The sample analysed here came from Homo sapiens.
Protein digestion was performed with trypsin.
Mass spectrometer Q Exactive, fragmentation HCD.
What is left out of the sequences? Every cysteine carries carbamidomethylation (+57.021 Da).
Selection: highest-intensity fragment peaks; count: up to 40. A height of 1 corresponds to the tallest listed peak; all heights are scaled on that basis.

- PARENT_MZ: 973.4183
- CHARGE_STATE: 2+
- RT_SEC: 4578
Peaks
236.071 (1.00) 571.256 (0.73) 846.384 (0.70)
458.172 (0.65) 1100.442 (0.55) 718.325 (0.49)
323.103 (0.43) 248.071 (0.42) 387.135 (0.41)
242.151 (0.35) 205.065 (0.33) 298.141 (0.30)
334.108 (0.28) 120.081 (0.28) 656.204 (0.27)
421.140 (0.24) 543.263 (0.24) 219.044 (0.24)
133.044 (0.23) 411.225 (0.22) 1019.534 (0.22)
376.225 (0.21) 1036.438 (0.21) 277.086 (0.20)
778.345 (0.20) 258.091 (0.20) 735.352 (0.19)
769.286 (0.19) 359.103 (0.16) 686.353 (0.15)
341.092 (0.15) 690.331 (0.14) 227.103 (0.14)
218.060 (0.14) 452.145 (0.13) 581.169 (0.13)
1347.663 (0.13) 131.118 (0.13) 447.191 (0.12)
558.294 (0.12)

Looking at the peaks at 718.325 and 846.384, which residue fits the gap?
The peaks are 128.059 apart, matching glutamine (Q) with residue mass 128.059.

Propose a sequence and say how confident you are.
CPEALFQPSFLGM[+15.9949]ESCG (confidence 99%)

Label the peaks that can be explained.
236.07 is y2, 323.10 is y3, 452.15 is y4, 656.20 is y6, 769.29 is y7, 1100.44 is y10, 258.09 is b2, 387.14 is b3, 458.17 is b4, 571.26 is b5, 718.33 is b6, 846.38 is b7, 218.06 is y2-H2O, 581.17 is y5-H2O, 1036.44 is y10-CH4SO, 133.04 is a1, 543.26 is a5, 690.33 is a6, 205.07 is internal-GM[+15.9949], 227.10 is internal-PE, 248.07 is internal-SC, 277.09 is internal-M[+15.9949]E, 298.14 is internal-PEA, 334.11 is internal-GM[+15.9949]E, 411.23 is internal-PEAL, 421.14 is internal-GM[+15.9949]ES, 447.19 is internal-LGM[+15.9949]E, 558.29 is internal-PEALF, 686.35 is internal-PEALFQ, 120.08 is Imm-F

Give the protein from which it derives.
Actin, cytoplasmic 2 (ACTG1, P63261), residues 257 to 273; it is shared, with other genes numbering 1.

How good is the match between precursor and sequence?
The error is +8.4 ppm, given a calculated m/z of 973.4101.

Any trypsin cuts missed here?
The peptide contains none.